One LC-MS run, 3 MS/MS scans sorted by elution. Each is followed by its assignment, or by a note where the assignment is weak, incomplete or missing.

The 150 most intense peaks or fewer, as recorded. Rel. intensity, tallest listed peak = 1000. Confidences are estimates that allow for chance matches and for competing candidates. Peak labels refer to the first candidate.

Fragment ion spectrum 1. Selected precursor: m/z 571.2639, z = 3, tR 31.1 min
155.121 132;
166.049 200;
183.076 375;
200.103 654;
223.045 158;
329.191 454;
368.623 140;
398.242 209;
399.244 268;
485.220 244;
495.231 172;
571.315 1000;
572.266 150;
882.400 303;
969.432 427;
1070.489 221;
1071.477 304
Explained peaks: 882.40 y6, 969.43 y7, 485.22 y7++, 1070.49 y8, 200.10 b2, 183.08 b2-NH3
Rank 1: AQIEEATSDYDREK[Carbamidomethyl] (prob. 15%); AQIEEATSDYDRE[Carbamidomethyl]K (prob. 5%); AQIEEATSD[Carbamidomethyl]YDREK (prob. 5%); AQIEEATSDYD[Carbamidomethyl]REK (prob. 5%); other (prob. 70%)
Localization is not certain.

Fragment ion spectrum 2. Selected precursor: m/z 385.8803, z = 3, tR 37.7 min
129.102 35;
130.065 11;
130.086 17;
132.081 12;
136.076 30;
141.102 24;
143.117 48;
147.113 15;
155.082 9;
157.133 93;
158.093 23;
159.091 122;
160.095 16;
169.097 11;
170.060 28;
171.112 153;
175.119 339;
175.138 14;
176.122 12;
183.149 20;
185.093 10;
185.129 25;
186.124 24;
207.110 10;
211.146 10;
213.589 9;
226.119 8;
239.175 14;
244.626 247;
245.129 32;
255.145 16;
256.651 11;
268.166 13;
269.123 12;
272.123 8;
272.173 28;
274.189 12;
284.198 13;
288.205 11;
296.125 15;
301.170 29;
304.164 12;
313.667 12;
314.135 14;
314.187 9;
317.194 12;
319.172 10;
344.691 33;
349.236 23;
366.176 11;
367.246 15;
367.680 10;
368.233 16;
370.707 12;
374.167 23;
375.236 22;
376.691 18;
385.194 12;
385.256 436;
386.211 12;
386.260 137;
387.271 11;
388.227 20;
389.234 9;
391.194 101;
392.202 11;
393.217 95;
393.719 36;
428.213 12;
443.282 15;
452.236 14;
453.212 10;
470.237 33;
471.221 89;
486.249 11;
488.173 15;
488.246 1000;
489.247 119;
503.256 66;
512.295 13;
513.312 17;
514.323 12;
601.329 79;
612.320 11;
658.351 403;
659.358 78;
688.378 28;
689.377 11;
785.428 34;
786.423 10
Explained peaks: 175.12 y1, 317.19 y3, 388.23 y4, 503.26 y5, 688.38 y6, 344.69 y6++, 785.43 y7, 393.22 y7++, 185.13 b2, 158.09 y1-NH3, 157.13 a2, 159.09 imm(W), 160.10 imm(W) M+1, 176.12 y1 M+1, 389.23 y4 M+1, 393.72 y7++ M+1, 689.38 y6 M+1
Rank 1: ALWPK[Carbamidomethyl]DAAAR (prob. 75%); other (prob. 25%)

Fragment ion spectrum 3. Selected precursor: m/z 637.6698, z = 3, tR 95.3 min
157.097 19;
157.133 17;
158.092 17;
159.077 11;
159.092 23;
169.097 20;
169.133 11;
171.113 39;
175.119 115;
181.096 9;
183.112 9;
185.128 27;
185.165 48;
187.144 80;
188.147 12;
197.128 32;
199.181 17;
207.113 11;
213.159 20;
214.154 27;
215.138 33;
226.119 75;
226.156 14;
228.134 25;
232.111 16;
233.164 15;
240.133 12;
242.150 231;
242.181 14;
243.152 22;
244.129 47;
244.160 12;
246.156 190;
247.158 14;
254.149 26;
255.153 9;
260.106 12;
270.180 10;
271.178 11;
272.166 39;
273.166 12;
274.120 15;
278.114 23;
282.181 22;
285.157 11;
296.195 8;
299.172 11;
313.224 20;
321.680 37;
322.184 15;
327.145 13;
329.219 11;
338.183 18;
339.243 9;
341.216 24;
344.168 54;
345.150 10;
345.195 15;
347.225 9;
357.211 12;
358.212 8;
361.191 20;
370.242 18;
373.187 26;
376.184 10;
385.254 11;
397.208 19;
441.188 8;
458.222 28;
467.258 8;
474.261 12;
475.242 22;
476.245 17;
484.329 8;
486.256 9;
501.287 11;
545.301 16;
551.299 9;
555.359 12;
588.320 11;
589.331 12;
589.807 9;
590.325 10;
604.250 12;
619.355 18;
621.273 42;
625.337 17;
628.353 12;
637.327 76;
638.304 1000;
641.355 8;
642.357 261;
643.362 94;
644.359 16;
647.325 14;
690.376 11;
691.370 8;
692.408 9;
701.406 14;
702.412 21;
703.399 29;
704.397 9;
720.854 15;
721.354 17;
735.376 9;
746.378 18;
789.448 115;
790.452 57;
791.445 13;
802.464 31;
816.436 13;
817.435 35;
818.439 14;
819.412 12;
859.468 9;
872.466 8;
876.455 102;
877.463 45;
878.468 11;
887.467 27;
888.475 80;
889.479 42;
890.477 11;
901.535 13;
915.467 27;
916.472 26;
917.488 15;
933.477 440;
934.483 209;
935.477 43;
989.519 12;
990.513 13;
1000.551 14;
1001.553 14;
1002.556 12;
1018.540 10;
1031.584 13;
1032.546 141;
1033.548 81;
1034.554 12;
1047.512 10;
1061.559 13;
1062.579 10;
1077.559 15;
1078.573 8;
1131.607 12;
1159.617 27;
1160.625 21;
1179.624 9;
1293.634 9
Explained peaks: 175.12 y1, 385.25 y3, 555.36 y5, 1077.56 y9, 589.81 y10++, 1293.63 y11, 647.33 y11++, 720.85 y12++, 244.13 b3, 357.21 b4, 158.09 y1-NH3, 226.12 b3-H2O, 329.22 a4, 721.35 y12++ M+1
Rank 1: GSVLIFDTC[Carbamidomethyl]QPHAVIPR isolated at M+1 (prob. 65%); other (prob. 35%)

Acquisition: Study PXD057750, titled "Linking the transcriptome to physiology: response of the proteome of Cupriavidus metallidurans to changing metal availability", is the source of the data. The sample analysed here came from Cupriavidus metallidurans CH34. The sample: medium: Tris-buffered mineral salt medium with sodium gluconate. The digesting enzyme was trypsin. Fragmentation by HCD; spectra measured on Orbitrap Exploris 480.